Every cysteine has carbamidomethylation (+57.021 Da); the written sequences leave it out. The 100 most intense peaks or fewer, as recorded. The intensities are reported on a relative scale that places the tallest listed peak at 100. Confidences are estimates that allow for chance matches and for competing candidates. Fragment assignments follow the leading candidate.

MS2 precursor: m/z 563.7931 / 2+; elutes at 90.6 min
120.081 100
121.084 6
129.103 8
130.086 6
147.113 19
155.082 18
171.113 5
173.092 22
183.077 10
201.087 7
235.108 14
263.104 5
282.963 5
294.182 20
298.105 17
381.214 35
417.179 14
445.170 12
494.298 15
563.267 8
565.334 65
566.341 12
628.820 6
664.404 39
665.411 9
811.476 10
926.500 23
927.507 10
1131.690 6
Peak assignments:
- 147.11: y1 +K
- 294.18: y2 +F
- 381.21: y3 +S
- 494.30: y4 +L
- 664.40: y6 +VA
- 811.48: y7 +F
- 926.50: y8 +D
- 201.09: b2 +EA
- 129.10: y1-H2O
- 130.09: y1-NH3
- 183.08: b2-H2O
- 298.11: b3-H2O
- 445.17: b4-H2O
- 173.09: a2
- 171.11: internal-VA
- 235.11: internal-SF
- 263.10: internal-DF
- 120.08: immonium F
- 121.08: immonium F iso1
- 665.41: y6 iso1
- 927.51: y8 iso1
Peptide candidates:
1) EADFVALSFK | high, 99%
Cleavages seen: 7 of 9; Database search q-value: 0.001; Source protein: Basement membrane-specific heparan sulfate proteoglycan core protein (RvY_08941-1, A0A1D1VGT7); Position in protein: 3653-3662; Organism: Ramazzottius varieornatus; Precursor neutral mass: 1125.572 Da; Order taken from the database: E1-A2, V5-A6

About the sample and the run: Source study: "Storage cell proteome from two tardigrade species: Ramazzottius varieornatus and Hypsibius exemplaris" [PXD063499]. The study covers Ramazzottius varieornatus and Hypsibius exemplaris. Sample details: material: storage cells; treatment: starved 48 h. Protease used: trypsin. Spectra were recorded on Orbitrap Exploris 480 using HCD fragmentation.